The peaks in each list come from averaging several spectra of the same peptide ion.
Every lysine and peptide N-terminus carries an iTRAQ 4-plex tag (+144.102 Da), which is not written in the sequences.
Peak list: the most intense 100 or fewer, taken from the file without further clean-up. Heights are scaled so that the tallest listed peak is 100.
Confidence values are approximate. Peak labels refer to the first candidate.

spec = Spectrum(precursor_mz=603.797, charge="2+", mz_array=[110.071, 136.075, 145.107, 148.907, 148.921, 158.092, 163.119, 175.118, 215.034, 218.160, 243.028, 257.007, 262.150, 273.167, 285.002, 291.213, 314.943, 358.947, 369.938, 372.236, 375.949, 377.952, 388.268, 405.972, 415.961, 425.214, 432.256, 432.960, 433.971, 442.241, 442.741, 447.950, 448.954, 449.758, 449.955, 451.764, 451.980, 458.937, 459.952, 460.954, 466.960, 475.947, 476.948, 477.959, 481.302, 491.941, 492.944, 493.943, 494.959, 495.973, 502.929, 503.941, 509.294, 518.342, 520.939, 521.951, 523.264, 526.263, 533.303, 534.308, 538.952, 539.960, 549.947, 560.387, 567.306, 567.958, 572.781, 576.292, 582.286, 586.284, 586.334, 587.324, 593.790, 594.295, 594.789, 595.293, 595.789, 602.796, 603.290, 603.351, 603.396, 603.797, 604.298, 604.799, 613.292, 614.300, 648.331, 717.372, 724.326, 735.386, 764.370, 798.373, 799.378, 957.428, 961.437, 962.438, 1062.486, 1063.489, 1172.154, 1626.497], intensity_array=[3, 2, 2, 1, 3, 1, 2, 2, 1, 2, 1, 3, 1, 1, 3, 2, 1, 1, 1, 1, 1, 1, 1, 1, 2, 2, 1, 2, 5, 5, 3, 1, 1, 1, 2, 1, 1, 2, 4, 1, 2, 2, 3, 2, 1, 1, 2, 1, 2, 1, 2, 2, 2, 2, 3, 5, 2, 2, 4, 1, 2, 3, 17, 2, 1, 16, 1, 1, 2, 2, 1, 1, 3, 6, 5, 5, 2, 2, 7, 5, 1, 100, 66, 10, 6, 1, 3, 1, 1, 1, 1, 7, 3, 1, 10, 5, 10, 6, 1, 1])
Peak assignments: y1 +R at 175.118; y2 +S at 262.150; y3 +Y at 425.214; y4 +T at 526.263; y5 +S at 613.292; y7 +GQ at 798.373; y8 +Y at 961.437; b4 at 594.295; y1-NH3 at 158.092; y6-NH3 at 724.326; b4-H2O at 576.292; b6-H2O at 764.370; a1 at 218.160; precursor-H2O++ at 594.789; precursor++ at 603.797; Imm-Y at 136.075; intact tag at 145.107; precursor-H2O++ isotope at 595.293; precursor-H2O++ 2nd isotope at 595.789; precursor++ isotope at 604.298; precursor++ 2nd isotope at 604.799; y5 isotope at 614.300; y7 isotope at 799.378; y8 isotope at 962.438
Candidate peptides:
- TYGQSTYSR (0.99)
Mods: only the fixed ones | Calculated monoisotopic mass: 1205.5799 Da | Explained intensity: 56% | Bonds covered: 7 of 8 | Order not shown by the fragments: G3-Q4

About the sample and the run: Derived from Plasmodium falciparum. The peptide ions were fragmented by HCD.